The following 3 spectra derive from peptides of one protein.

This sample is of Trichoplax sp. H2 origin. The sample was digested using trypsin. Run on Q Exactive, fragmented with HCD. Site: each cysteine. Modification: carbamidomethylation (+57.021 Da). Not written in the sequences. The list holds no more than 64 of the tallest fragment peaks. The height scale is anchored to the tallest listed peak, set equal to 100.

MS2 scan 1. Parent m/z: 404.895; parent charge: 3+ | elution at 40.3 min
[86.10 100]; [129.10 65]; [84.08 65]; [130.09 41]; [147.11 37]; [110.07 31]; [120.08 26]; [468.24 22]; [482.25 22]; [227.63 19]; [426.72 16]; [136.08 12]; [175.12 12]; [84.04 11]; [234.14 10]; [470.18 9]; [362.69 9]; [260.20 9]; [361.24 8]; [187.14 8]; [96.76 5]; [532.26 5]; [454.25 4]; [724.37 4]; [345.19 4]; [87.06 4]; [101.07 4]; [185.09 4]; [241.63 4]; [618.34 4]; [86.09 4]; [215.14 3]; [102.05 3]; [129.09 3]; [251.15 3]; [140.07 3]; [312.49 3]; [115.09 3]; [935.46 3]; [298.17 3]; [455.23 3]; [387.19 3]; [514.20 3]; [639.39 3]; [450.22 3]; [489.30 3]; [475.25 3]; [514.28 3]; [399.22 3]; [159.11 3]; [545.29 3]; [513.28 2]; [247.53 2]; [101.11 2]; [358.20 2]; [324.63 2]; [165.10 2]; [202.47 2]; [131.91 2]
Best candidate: RTSHIEQTIK
Conf.: high
Not ruled out: -
Assigned peaks:
[86.10 100] <Imm-L/I>; [129.10 65] <y1-H2O>; [84.08 65] <Imm-K-NH3>; [130.09 41] <y1-NH3>; [147.11 37] <y1>; [110.07 31] <Imm-H>; [120.08 26] <?>; [468.24 22] <b8-H2O²⁺>; [482.25 22] <b4>; [227.63 19] <?>; [426.72 16] <b7²⁺>; [136.08 12] <?>; [175.12 12] <?>; [84.04 11] <Imm-E-H2O>; [234.14 10] <?>; [470.18 9] <?>; [362.69 9] <b6²⁺>; [260.20 9] <y2>; [361.24 8] <y3>; [187.14 8] <internal TI-CO>; [96.76 5] <?>; [532.26 5] <?>; [454.25 4] <?>; [724.37 4] <b6>; [345.19 4] <b3>; [87.06 4] <?>; [101.07 4] <Imm-Q>; [185.09 4] <?>; [241.63 4] <b4²⁺>; [618.34 4] <y5>; [86.09 4] <?>; [215.14 3] <internal TI>; [102.05 3] <Imm-E>; [129.09 3] <?>; [251.15 3] <internal HI>; [140.07 3] <?>; [312.49 3] <?>; [115.09 3] <?>; [935.46 3] <b8-H2O>; [298.17 3] <b5²⁺>; [455.23 3] <?>; [387.19 3] <?>; [514.20 3] <?>; [639.39 3] <?>; [450.22 3] <?>; [489.30 3] <y4>; [475.25 3] <?>; [514.28 3] <?>; [399.22 3] <parent-NH3³⁺>; [159.11 3] <?>; [545.29 3] <?>; [513.28 2] <?>; [247.53 2] <?>; [101.11 2] <Imm-K>; [358.20 2] <?>; [324.63 2] <?>; [165.10 2] <?>; [202.47 2] <?>; [131.91 2] <?>

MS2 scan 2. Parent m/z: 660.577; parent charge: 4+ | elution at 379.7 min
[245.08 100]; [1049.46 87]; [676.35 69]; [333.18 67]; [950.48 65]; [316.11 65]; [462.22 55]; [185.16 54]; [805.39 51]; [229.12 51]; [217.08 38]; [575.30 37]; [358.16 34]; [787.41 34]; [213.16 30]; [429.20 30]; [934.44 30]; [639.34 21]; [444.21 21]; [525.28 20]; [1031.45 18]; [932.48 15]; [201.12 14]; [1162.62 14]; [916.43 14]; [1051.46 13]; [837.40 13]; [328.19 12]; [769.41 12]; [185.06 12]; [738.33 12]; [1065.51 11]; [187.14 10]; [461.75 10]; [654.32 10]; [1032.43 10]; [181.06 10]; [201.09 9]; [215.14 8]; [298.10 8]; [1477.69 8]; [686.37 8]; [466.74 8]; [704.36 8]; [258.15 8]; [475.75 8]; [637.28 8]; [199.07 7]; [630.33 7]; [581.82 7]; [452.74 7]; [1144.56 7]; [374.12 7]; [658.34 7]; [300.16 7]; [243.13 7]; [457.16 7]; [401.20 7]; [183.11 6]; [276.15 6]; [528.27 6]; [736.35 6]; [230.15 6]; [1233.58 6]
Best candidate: VLTKEDTYVIDEAIDEETLEGEK
Conf.: high
Not ruled out: -
Assigned peaks:
[245.08 100] <internal ED>; [1049.46 87] <y9>; [676.35 69] <y6>; [333.18 67] <y3>; [950.48 65] <b8>; [316.11 65] <internal DEA>; [462.22 55] <y4>; [185.16 54] <a2>; [805.39 51] <y7>; [229.12 51] <internal ID>; [217.08 38] <internal DT>; [575.30 37] <y5>; [358.16 34] <internal IDE>; [787.41 34] <b7>; [213.16 30] <b2>; [429.20 30] <internal IDEA>; [934.44 30] <y8>; [639.34 21] <b11²⁺>; [444.21 21] <y4-H2O>; [525.28 20] <b9²⁺>; [1031.45 18] <y9-H2O>; [932.48 15] <b8-H2O>; [201.12 14] <internal ID-CO>; [1162.62 14] <?>; [916.43 14] <y8-H2O>; [1051.46 13] <?>; [837.40 13] <?>; [328.19 12] <internal VID>; [769.41 12] <b7-H2O>; [185.06 12] <?>; [738.33 12] <?>; [1065.51 11] <?>; [187.14 10] <internal LT-CO>; [461.75 10] <?>; [654.32 10] <?>; [1032.43 10] <y9-NH3>; [181.06 10] <?>; [201.09 9] <internal EA>; [215.14 8] <internal LT>; [298.10 8] <internal DEA-H2O>; [1477.69 8] <?>; [686.37 8] <b6>; [466.74 8] <b8-H2O²⁺>; [704.36 8] <?>; [258.15 8] <y2-H2O>; [475.75 8] <b8²⁺>; [637.28 8] <?>; [199.07 7] <internal DT-H2O>; [630.33 7] <b11-H2O²⁺>; [581.82 7] <b10²⁺>; [452.74 7] <?>; [1144.56 7] <?>; [374.12 7] <internal DEE>; [658.34 7] <y6-H2O>; [300.16 7] <internal AID>; [243.13 7] <internal LE>; [457.16 7] <?>; [401.20 7] <internal TLEG>; [183.11 6] <?>; [276.15 6] <y2>; [528.27 6] <?>; [736.35 6] <?>; [230.15 6] <internal TK>; [1233.58 6] <y11>

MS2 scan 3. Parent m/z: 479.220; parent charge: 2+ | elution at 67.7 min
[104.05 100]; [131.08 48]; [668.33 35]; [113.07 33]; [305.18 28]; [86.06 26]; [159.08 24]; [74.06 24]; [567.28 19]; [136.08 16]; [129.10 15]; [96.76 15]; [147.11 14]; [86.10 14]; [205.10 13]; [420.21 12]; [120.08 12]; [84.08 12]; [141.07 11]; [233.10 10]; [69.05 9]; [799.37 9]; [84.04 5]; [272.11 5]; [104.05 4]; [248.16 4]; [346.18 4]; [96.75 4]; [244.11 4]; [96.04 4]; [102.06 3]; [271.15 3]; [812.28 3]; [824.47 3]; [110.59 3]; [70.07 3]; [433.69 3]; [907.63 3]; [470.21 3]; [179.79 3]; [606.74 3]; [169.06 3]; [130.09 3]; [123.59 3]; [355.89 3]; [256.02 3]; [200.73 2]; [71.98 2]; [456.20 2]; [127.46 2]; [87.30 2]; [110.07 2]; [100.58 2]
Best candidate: GTMTFDGTK
Conf.: high
Not ruled out: -
Assigned peaks:
[104.05 100] <Imm-M>; [131.08 48] <a2>; [668.33 35] <y6>; [113.07 33] <?>; [305.18 28] <y3>; [86.06 26] <?>; [159.08 24] <b2>; [74.06 24] <Imm-T>; [567.28 19] <y5>; [136.08 16] <?>; [129.10 15] <y1-H2O>; [96.76 15] <?>; [147.11 14] <y1>; [86.10 14] <?>; [205.10 13] <internal TM-CO>; [420.21 12] <y4>; [120.08 12] <Imm-F>; [84.08 12] <Imm-K-NH3>; [141.07 11] <b2-H2O>; [233.10 10] <internal TM>; [69.05 9] <?>; [799.37 9] <y7>; [84.04 5] <?>; [272.11 5] <b3-H2O>; [104.05 4] <?>; [248.16 4] <y2>; [346.18 4] <?>; [96.75 4] <?>; [244.11 4] <?>; [96.04 4] <?>; [102.06 3] <?>; [271.15 3] <?>; [812.28 3] <?>; [824.47 3] <?>; [110.59 3] <?>; [70.07 3] <?>; [433.69 3] <?>; [907.63 3] <?>; [470.21 3] <parent-H2O²⁺>; [179.79 3] <?>; [606.74 3] <?>; [169.06 3] <?>; [130.09 3] <y1-NH3>; [123.59 3] <?>; [355.89 3] <?>; [256.02 3] <?>; [200.73 2] <?>; [71.98 2] <?>; [456.20 2] <?>; [127.46 2] <?>; [87.30 2] <?>; [110.07 2] <?>; [100.58 2] <?>

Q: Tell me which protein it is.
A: Cytosolic fatty-acid binding proteins domain-containing protein (TRIADDRAFT_64165, B3S4H2, Trichoplax adhaerens).

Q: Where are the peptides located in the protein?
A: RTSHIEQTIK (41-50), VLTKEDTYVIDEAIDEETLEGEK (65-87), GTMTFDGTK (90-98).

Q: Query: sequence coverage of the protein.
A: 30% coverage, from 42 of 141 residues.